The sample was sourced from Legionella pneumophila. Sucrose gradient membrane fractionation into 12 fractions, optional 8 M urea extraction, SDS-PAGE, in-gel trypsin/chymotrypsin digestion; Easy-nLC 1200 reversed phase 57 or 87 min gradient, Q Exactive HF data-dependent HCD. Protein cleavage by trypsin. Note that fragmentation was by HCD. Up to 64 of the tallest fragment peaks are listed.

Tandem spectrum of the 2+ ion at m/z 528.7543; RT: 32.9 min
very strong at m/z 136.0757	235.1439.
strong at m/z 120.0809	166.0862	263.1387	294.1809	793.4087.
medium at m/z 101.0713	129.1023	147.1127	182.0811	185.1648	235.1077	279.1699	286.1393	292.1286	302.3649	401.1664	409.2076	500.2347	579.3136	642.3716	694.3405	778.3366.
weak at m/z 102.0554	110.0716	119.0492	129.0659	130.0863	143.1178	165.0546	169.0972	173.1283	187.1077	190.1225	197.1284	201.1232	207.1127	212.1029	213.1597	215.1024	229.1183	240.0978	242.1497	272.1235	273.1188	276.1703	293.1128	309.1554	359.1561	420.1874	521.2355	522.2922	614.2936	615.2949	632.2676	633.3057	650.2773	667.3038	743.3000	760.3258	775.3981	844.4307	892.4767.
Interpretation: FSGQTEQIF, almost certain
Formula: C48H69N11O16
Theoretical neutral mass: 1055.4924 Da
Cleavages seen: 7 of 8
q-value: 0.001
Observed mass: 1055.494 Da
Residues the ladder does not order: F1-S2
Interpreted peaks: 166.0862 [y1 +F], 279.1699 [y2 +I], 235.1077 [b2 +FS], 292.1286 [b3 +G], 420.1874 [b4 +Q], 521.2355 [b5 +T], 650.2773 [b6 +E], 778.3366 [b7 +Q], 632.2676 [b6-H2O], 760.3258 [b7-H2O], 207.1127 [a2], 273.1188 [int SGQ], 359.1561 [int QTE], 101.0713 [Imm-Q], 102.0554 [Imm-E], 120.0809 [Imm-F]